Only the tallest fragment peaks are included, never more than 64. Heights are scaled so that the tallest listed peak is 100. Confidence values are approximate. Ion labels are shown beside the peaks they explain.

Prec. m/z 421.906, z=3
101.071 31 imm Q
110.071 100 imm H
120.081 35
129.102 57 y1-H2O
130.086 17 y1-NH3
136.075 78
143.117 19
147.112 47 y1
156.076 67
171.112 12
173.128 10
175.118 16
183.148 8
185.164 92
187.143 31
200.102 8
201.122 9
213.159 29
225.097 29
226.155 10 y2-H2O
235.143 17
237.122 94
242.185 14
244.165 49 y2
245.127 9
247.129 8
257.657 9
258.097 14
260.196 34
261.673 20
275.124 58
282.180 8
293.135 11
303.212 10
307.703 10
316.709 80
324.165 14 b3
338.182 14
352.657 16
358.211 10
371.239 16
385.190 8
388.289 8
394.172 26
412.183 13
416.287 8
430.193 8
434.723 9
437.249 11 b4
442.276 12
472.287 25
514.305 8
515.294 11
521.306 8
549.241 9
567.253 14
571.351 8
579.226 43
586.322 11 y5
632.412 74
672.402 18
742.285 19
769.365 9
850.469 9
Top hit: VSHLLQDNLPK
Est. probability: 99%
Competing matches: none in contention
PTMs: none; Molecular formula: C56H94N16O17; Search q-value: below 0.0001; Source protein: 5-aminolevulinate synthase, non-specific, mitochondrial (ALAS1, P13196); Protein positions: 182-192; Species: Homo sapiens; Order taken from the database: V1-H3, L5-Q6, D7-L9

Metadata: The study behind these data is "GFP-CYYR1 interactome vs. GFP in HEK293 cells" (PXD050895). The analysed material came from Homo sapiens. The sample: strain: HEK293; material: cell lysate; extract: GFP-Trap affinity pull-down. Enzymatic digestion was performed using trypsin. These are HCD spectra acquired on Q Exactive HF-X.